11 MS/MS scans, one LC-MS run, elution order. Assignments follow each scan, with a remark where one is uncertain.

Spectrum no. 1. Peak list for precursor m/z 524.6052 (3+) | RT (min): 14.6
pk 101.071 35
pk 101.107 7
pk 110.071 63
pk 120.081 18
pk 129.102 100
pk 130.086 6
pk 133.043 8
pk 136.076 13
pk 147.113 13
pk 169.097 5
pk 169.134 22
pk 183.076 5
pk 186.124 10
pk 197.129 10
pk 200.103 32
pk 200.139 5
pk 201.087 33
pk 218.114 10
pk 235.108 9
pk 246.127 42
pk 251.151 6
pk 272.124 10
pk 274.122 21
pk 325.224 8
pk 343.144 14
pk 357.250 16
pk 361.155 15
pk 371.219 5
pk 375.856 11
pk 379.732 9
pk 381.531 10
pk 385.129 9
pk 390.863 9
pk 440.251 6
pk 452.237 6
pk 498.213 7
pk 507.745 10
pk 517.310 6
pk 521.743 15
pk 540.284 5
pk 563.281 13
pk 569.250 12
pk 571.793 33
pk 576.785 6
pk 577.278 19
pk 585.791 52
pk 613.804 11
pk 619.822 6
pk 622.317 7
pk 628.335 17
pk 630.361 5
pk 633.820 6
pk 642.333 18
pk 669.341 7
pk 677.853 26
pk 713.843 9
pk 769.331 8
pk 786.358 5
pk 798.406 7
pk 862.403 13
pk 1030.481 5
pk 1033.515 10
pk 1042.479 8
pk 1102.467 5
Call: KPVKDFASC[+57.0215]HLAQA [90%]
Intensity explained: 44% | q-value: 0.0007
Peak identities:
* 101.071 = immonium Q
* 101.107 = a1+
* 110.071 = immonium H
* 120.081 = immonium F
* 133.043 = immonium C(cam)
* 200.103 = y2-H2O+
* 201.087 = y2-NH3+
* 218.114 = y2+
* 272.124 = y3-NH3+
* 325.224 = b3+
* 385.129 = int SC[+57.0215]H
* 440.251 = int PVKD
* 498.213 = int SC[+57.0215]HL
* 576.785 = b10-H2O++
* 577.278 = b10-NH3++
* 585.791 = b10++
* 633.820 = b11-NH3++
* 642.333 = b11++
* 669.341 = b12-NH3++
* 677.853 = b12++
* 713.843 = y13-NH3++
* 769.331 = y7-NH3+
* 786.358 = y7+
* 1033.515 = b9+
* 1102.467 = y10-NH3+

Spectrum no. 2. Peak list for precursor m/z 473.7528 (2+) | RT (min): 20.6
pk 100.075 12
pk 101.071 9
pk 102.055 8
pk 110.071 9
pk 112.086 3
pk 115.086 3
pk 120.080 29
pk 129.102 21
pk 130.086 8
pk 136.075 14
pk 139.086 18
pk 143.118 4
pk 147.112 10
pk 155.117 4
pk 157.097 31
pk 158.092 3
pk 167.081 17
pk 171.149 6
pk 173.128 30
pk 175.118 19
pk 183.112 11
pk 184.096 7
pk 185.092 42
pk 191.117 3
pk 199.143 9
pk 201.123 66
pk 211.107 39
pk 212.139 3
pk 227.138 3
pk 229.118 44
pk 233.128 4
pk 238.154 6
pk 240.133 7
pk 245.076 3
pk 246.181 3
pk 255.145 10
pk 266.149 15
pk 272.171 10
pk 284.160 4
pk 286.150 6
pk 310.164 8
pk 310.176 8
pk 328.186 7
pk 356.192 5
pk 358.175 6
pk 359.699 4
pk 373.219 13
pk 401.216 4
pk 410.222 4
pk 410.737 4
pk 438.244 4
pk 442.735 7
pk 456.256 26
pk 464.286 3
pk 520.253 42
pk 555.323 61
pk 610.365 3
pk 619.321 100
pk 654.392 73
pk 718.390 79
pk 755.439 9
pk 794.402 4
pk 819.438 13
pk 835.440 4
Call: [+26.0157]-TTVVM[+15.9949]TPR [85%]; else none of these [15%]
Intensity explained: 65% | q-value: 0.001 | Protein: Prothrombin (F2, P19221)
Peak identities:
* 100.075 = a1+
* 112.086 = immonium R-NH3
* 158.092 = y1-NH3+
* 171.149 = int VV-CO
* 175.118 = y1+
* 199.143 = int VV
* 201.123 = a2+
* 211.107 = b2-H2O+
* 229.118 = b2+
* 255.145 = y2-NH3+
* 272.171 = y2+
* 310.164 = y5++
* 310.176 = b3-H2O+
* 328.186 = b3+
* 356.192 = y3-NH3+
* 359.699 = y6++
* 373.219 = y3+
* 401.216 = y7-H2O++
* 410.222 = y7++
* 456.256 = y4-CH4SO+
* 520.253 = y4+
* 555.323 = y5-CH4SO+
* 619.321 = y5+
* 654.392 = y6-CH4SO+
* 718.390 = y6+
* 755.439 = y7-CH4SO+
* 819.438 = y7+

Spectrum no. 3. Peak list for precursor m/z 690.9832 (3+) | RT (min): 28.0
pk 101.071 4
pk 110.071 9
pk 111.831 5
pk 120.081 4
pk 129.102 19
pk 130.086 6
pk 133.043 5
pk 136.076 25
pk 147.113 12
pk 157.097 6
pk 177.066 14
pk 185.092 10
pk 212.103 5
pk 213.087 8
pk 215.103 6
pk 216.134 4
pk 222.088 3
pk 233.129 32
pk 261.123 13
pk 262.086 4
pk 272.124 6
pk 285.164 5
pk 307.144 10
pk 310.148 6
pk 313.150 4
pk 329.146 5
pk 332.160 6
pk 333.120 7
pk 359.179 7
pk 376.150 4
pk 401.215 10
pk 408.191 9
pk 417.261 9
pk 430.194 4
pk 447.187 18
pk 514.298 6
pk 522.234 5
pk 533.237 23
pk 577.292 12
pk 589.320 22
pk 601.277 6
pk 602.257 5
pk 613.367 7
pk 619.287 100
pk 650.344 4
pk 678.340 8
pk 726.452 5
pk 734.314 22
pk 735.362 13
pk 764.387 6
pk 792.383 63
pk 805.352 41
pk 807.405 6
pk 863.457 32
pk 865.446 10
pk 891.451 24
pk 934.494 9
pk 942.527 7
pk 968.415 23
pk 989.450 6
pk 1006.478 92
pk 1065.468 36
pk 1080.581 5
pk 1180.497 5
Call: RFLC[+57.0215]TGGVDPYADPNTC[+57.0215]K [99%]
Intensity explained: 84% | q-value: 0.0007
Peak identities:
* 120.081 = immonium F
* 129.102 = y1-H2O+
* 130.086 = y1-NH3+
* 133.043 = immonium C(cam)
* 136.076 = immonium Y
* 147.113 = y1+
* 157.097 = int GV
* 185.092 = int DP-CO
* 212.103 = int PN
* 213.087 = int DP
* 215.103 = int VD
* 233.129 = int PY-CO
* 261.123 = int PY
* 262.086 = int C[+57.0215]T
* 272.124 = int GVD
* 307.144 = y2+
* 310.148 = y5++
* 313.150 = int PNT
* 329.146 = int GGVD
* 332.160 = int PYA
* 359.179 = b6-H2O++
* 376.150 = int DPY
* 408.191 = y3+
* 417.261 = b3+
* 447.187 = int DPYA
* 522.234 = y4+
* 533.237 = y9++
* 577.292 = b4+
* 601.277 = y5-H2O+
* 602.257 = y5-NH3+
* 619.287 = y5+
* 650.344 = a5+
* 678.340 = b5+
* 734.314 = y6+
* 735.362 = b6+
* 764.387 = a7+
* 792.383 = b7+
* 805.352 = y7+
* 863.457 = a8+
* 891.451 = b8+
* 968.415 = y8+
* 989.450 = b9-NH3+
* 1006.478 = b9+
* 1065.468 = y9+
* 1180.497 = y10+

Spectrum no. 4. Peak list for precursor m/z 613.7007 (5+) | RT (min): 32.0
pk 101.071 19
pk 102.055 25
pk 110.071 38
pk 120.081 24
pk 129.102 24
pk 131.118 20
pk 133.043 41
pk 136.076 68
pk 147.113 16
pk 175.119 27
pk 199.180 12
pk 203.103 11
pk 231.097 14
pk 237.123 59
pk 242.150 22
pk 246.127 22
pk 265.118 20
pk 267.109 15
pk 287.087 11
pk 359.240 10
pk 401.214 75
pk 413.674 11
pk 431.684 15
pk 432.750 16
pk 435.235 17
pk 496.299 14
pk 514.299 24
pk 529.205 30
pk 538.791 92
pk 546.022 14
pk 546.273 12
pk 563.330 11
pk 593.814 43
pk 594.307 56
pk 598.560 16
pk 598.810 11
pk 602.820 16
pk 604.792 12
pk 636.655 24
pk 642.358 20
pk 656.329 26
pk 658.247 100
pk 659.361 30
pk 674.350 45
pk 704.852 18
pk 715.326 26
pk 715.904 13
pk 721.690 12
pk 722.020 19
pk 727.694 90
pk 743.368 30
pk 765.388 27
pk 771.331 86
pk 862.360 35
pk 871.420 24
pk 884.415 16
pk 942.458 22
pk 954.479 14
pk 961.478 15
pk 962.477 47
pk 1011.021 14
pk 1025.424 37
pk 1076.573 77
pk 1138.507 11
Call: HEDFELLC[+57.0215]LD[-18.0106]GTRKPVTEAQSC[+57.0215]HLAR [35%]; else HEDFELLC[+57.0215]LDGTRKPVT[-18.0106]EAQSC[+57.0215]HLAR [15%]; else HEDFELLC[+57.0215]LDGT[-18.0106]RKPVTEAQSC[+57.0215]HLAR [15%]; else HEDFELLC[+57.0215]LDGTRKPVTE[-18.0106]AQSC[+57.0215]HLAR [15%]; else none of these [20%]
The fragments leave the site open.
Protein: Inhibitor of carbonic anhydrase (Inhca, Q9DBD0)
Peak identities under the best match:
* 101.071 = immonium Q
* 102.055 = immonium E
* 110.071 = immonium H
* 120.081 = immonium F
* 133.043 = immonium C(cam)
* 175.119 = y1+
* 267.109 = b2+
* 359.240 = y3+
* 496.299 = y4+
* 529.205 = b4+
* 636.655 = y17+++
* 656.329 = y5+
* 658.247 = b5+
* 674.350 = y18+++
* 727.694 = y19+++
* 743.368 = y6+
* 765.388 = y20+++
* 771.331 = b6+
* 871.420 = y7+
* 884.415 = b7+
* 942.458 = y8+
* 954.479 = y17++
* 1011.021 = y18++

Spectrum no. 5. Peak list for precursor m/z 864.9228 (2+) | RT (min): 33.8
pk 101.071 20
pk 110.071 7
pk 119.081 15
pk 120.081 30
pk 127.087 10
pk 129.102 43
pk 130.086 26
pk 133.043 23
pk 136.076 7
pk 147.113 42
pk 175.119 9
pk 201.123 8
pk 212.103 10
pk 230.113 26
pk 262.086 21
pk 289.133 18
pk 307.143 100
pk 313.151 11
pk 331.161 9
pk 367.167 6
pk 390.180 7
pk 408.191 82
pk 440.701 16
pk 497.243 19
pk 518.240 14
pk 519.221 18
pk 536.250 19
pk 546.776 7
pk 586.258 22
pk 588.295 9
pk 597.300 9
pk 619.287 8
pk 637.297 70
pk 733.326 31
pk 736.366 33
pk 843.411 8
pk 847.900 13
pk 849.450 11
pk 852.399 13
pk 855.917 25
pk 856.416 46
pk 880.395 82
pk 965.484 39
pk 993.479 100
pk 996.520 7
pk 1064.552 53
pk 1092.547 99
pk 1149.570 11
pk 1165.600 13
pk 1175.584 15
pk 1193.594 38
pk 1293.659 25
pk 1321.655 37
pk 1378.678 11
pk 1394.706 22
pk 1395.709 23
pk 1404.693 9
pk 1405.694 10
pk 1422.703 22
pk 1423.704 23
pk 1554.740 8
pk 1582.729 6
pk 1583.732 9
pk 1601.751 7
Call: RE[+57.0215]NEFFIVTQTC[+57.0215]K [30%]; else RENE[+57.0215]FFIVTQTC[+57.0215]K [25%]; else [+57.0215]-RENEFFIVTQTC[+57.0215]K [15%]; else none of these [30%]
The fragments leave the site open.
Peak identities under the best match:
* 101.071 = immonium Q
* 120.081 = immonium F
* 129.102 = y1-H2O+
* 130.086 = y1-NH3+
* 133.043 = immonium C(cam)
* 147.113 = y1+
* 201.123 = int VT
* 212.103 = int TQ-H2O
* 230.113 = int TQ
* 262.086 = int TC[+57.0215]
* 289.133 = y2-H2O+
* 307.143 = y2+
* 313.151 = int TQT-H2O
* 331.161 = int TQT
* 390.180 = y3-H2O+
* 408.191 = y3+
* 440.701 = b6++
* 497.243 = b7++
* 518.240 = y4-H2O+
* 519.221 = y4-NH3+
* 536.250 = y4+
* 546.776 = b8++
* 586.258 = b4+
* 588.295 = b9-H2O++
* 597.300 = b9++
* 619.287 = y5-H2O+
* 637.297 = y5+
* 733.326 = b5+
* 736.366 = y6+
* 849.450 = y7+
* 852.399 = a6+
* 855.917 = p-H2O++
* 856.416 = p-NH3++
* 880.395 = b6+
* 965.484 = a7+
* 993.479 = b7+
* 996.520 = y8+
* 1064.552 = a8+
* 1092.547 = b8+
* 1165.600 = a9+
* 1175.584 = b9-H2O+
* 1193.594 = b9+
* 1293.659 = a10+
* 1321.655 = b10+
* 1394.706 = a11+
* 1395.709 = a11+ isotope
* 1404.693 = b11-H2O+
* 1405.694 = b11-H2O+ isotope
* 1422.703 = b11+
* 1423.704 = b11+ isotope
* 1554.740 = a12+
* 1582.729 = b12+
* 1583.732 = b12+ isotope

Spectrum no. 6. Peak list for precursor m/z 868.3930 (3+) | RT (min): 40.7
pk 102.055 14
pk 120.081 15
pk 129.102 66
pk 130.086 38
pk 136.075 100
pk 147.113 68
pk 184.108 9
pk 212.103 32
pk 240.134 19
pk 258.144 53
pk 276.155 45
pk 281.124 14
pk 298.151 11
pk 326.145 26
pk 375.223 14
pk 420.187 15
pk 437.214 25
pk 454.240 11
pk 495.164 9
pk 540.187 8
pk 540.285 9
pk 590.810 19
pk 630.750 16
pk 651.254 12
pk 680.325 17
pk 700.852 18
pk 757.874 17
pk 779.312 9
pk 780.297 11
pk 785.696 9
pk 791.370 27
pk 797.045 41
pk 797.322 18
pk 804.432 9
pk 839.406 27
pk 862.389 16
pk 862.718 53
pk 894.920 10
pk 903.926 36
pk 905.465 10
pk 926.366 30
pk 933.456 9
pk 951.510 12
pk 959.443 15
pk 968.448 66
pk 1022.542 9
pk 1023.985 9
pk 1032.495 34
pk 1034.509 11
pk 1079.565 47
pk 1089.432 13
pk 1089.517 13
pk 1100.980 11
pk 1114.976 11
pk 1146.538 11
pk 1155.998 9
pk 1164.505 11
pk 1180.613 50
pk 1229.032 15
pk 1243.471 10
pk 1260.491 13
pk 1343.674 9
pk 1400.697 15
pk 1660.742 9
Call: C[+39.9949]APNNKEEYNGYTGAFRC[+57.0215]LVEK [70%]; else none of these [30%]
Peak identities:
* 102.055 = immonium E
* 120.081 = immonium F
* 129.102 = y1-H2O+
* 130.086 = y1-NH3+
* 136.075 = immonium Y
* 147.113 = y1+
* 184.108 = int PN-CO
* 212.103 = int PN
* 258.144 = y2-H2O+
* 276.155 = y2+
* 326.145 = int PNN
* 375.223 = y3+
* 454.240 = int PNNK
* 540.187 = b5+
* 540.285 = y9++
* 590.810 = y10++
* 630.750 = b11++
* 651.254 = b6-NH3+
* 700.852 = y12++
* 757.874 = y13++
* 779.312 = b7-H2O+
* 780.297 = b7-NH3+
* 797.045 = y20+++
* 797.322 = b7+
* 804.432 = y6+
* 839.406 = y14++
* 862.389 = p-H2O+++
* 862.718 = p-NH3+++
* 894.920 = y15-H2O++
* 903.926 = y15++
* 926.366 = b8+
* 951.510 = y7+
* 959.443 = y16-H2O++
* 968.448 = y16++
* 1022.542 = y8+
* 1023.985 = y17-NH3++
* 1032.495 = y17++
* 1079.565 = y9+
* 1089.432 = b9+
* 1089.517 = y18++
* 1114.976 = b19++
* 1146.538 = y19++
* 1155.998 = b20-NH3++
* 1164.505 = b20++
* 1180.613 = y10+
* 1229.032 = b21++
* 1243.471 = b11-NH3+
* 1260.491 = b11+
* 1343.674 = y11+
* 1400.697 = y12+

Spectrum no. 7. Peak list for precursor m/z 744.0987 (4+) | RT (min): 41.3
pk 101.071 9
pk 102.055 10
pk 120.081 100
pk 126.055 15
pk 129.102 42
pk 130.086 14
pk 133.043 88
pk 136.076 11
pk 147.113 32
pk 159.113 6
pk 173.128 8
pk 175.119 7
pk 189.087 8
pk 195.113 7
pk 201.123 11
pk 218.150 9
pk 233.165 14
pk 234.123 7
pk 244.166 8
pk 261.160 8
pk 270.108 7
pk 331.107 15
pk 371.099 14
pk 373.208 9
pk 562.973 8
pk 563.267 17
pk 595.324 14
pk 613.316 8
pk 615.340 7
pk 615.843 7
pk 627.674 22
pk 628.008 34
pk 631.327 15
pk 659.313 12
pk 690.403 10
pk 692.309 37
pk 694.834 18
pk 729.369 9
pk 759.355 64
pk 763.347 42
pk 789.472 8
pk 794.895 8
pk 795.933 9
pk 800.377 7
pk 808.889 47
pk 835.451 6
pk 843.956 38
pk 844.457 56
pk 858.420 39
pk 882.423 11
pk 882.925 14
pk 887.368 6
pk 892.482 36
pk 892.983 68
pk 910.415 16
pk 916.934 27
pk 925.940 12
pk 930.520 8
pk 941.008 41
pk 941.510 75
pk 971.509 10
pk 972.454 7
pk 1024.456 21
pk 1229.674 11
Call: FLEEAKNH[+57.0215]YQAEVFSVNFAESEEAK [15%]; else FLEEAK[+57.0215]NHYQAEVFSVNFAESEEAK [10%]; else FLE[+57.0215]EAKNHYQAEVFSVNFAESEEAK [5%]; else FLEE[+57.0215]AKNHYQAEVFSVNFAESEEAK [5%]; else none of these [65%]
The fragments leave the site open.
Peak identities under the best match:
* 101.071 = immonium Q
* 102.055 = immonium E
* 120.081 = immonium F
* 129.102 = y1-H2O+
* 130.086 = y1-NH3+
* 136.076 = immonium Y
* 147.113 = y1+
* 201.123 = y2-NH3+
* 218.150 = y2+
* 233.165 = a2+
* 261.160 = b2+
* 563.267 = y5+
* 659.313 = b10++
* 692.309 = y6+
* 694.834 = b11++
* 759.355 = b12++
* 763.347 = y7+
* 800.377 = b13-NH3++
* 808.889 = b13++
* 882.423 = b14++
* 882.925 = b14++ isotope
* 910.415 = y8+
* 916.934 = b15-H2O++
* 925.940 = b15++
* 1024.456 = y9+

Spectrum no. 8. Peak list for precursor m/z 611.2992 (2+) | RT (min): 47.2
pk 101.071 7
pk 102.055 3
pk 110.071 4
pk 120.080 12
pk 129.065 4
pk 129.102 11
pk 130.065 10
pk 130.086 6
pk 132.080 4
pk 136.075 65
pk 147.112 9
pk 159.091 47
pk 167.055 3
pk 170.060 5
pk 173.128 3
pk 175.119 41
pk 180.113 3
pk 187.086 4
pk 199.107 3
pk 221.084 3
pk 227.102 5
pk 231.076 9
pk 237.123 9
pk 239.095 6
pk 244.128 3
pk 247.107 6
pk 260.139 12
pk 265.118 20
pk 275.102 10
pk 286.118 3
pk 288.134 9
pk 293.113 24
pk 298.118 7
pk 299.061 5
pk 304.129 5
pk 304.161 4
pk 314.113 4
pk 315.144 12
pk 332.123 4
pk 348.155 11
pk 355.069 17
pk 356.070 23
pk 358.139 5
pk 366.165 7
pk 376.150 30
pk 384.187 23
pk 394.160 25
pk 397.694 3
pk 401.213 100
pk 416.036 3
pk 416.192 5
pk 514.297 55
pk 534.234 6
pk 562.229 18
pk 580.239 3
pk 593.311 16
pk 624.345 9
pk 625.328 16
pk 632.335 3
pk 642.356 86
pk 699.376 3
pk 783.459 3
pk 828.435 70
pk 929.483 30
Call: [+27.9949]-TYTWQIPER [85%]; else none of these [15%]
Intensity explained: 76% | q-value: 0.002 | Protein: Ceruloplasmin (Cp, Q61147)
Peak identities:
* 101.071 = immonium Q
* 102.055 = a1+
* 136.075 = immonium Y
* 159.091 = immonium W
* 175.119 = y1+
* 199.107 = int PE-CO
* 227.102 = int PE
* 260.139 = int TW-CO
* 265.118 = a2+
* 275.102 = b2-H2O+
* 288.134 = int TW
* 293.113 = b2+
* 304.161 = y2+
* 315.144 = int WQ
* 366.165 = a3+
* 376.150 = b3-H2O+
* 384.187 = y3-NH3+
* 394.160 = b3+
* 401.213 = y3+
* 416.192 = int TWQ
* 514.297 = y4+
* 562.229 = b4-H2O+
* 580.239 = b4+
* 624.345 = y5-H2O+
* 625.328 = y5-NH3+
* 642.356 = y5+
* 828.435 = y6+
* 929.483 = y7+

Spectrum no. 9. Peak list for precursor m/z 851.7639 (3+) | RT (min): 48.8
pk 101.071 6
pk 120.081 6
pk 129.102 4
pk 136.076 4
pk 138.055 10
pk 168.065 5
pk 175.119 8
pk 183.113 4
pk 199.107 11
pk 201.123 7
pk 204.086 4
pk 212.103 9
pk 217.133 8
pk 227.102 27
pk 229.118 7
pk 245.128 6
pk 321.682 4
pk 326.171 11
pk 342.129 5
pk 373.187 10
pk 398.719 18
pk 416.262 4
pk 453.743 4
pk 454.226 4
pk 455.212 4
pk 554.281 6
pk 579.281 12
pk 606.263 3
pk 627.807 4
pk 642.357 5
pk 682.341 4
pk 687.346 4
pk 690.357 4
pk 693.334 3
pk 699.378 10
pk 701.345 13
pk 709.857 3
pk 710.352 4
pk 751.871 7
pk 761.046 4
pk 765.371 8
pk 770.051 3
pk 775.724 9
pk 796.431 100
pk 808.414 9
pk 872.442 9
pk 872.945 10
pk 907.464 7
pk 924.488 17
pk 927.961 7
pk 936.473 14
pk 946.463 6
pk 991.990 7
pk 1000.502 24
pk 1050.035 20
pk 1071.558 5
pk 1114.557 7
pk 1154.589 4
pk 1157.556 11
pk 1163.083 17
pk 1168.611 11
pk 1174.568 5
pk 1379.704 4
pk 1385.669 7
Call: no peptide assigned

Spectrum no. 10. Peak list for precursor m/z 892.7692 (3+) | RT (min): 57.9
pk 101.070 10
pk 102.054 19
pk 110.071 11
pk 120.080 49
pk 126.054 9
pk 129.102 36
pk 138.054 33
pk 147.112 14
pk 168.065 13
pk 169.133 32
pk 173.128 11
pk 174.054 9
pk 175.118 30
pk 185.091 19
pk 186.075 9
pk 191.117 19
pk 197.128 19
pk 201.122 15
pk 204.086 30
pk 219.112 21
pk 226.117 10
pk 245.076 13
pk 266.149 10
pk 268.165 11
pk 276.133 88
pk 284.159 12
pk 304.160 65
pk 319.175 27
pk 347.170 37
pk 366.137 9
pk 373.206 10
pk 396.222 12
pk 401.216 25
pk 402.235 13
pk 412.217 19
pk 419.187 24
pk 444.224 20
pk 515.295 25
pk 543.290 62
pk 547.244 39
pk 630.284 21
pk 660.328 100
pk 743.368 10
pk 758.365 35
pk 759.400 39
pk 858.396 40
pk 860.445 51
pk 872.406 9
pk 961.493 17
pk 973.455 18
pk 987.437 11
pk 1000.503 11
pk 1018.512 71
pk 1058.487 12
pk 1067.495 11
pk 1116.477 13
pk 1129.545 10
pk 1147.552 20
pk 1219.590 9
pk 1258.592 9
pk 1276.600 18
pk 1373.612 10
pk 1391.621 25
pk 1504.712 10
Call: AFGAPVPSVQW[+31.9898]LDEEGTTVLQDER [80%]; else none of these [20%]
Peak identities:
* 101.070 = immonium Q
* 102.054 = immonium E
* 120.080 = immonium F
* 169.133 = int PV-CO
* 173.128 = int TV-CO
* 175.118 = y1+
* 185.091 = int PS
* 191.117 = a2+
* 197.128 = int PV
* 201.122 = int TV
* 219.112 = b2+
* 226.117 = int GAP
* 245.076 = int DE
* 266.149 = int VPS-H2O
* 268.165 = int APV
* 276.133 = b3+
* 284.159 = int VPS
* 304.160 = y2+
* 319.175 = a4+
* 347.170 = b4+
* 412.217 = int PSVQ
* 419.187 = y3+
* 444.224 = b5+
* 515.295 = a6+
* 543.290 = b6+
* 547.244 = y4+
* 630.284 = y11-NH3++
* 660.328 = y5+
* 743.368 = int PSVQW[+31.9898]L
* 759.400 = y6+
* 860.445 = y7+
* 961.493 = y8+
* 1000.503 = y9-H2O+
* 1018.512 = y9+
* 1058.487 = y18-H2O++
* 1067.495 = y18++
* 1129.545 = y10-H2O+
* 1147.552 = y10+
* 1258.592 = y11-H2O+
* 1276.600 = y11+
* 1373.612 = y12-H2O+
* 1391.621 = y12+
* 1504.712 = y13+

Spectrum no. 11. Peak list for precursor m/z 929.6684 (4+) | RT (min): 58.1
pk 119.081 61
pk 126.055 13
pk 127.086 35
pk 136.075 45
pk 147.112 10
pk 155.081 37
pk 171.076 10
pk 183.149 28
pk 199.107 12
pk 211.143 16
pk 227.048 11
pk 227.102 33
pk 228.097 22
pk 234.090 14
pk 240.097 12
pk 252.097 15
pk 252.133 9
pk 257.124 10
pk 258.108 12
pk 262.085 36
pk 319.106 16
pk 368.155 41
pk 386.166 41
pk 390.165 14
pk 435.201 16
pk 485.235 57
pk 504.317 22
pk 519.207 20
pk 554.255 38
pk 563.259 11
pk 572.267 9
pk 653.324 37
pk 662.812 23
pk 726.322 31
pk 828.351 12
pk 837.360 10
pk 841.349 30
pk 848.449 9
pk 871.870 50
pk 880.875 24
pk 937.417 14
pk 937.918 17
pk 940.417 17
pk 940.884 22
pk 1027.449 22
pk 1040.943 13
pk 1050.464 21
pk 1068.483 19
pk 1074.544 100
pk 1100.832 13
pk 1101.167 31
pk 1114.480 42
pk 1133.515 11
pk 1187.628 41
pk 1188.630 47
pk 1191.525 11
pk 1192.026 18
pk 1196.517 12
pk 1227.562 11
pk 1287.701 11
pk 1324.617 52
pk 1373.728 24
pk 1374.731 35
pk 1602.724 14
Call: TC[+57.0215]GPPPPIDNGDITSLSLPEYEPLSSVDYQC[+57.0215]QK with a potassium ion in place of a proton (+37.956 Da); the site is not settled [40%]; else none of these [60%]
Peak identities:
* 136.075 = immonium Y
* 147.112 = y1+
* 234.090 = a2+
* 252.133 = int GPP
* 262.085 = b2+
* 319.106 = b3+
* 390.165 = int YEP
* 435.201 = y3+
* 563.259 = y4+
* 662.812 = y11++
* 726.322 = y5+
* 841.349 = y6+
* 940.417 = y7+
* 940.884 = y15++
* 1027.449 = y8+
* 1040.943 = y17++
* 1114.480 = y9+
* 1191.525 = y20++
* 1192.026 = y20++ isotope
* 1227.562 = y10+
* 1324.617 = y11+

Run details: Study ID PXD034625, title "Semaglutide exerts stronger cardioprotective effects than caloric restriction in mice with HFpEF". The sample under study is from Mus musculus. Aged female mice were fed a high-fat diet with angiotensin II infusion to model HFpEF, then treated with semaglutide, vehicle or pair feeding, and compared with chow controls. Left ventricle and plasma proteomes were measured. Sample conditions: material: blood plasma. Protease for the digest: trypsin. Frag. method: HCD.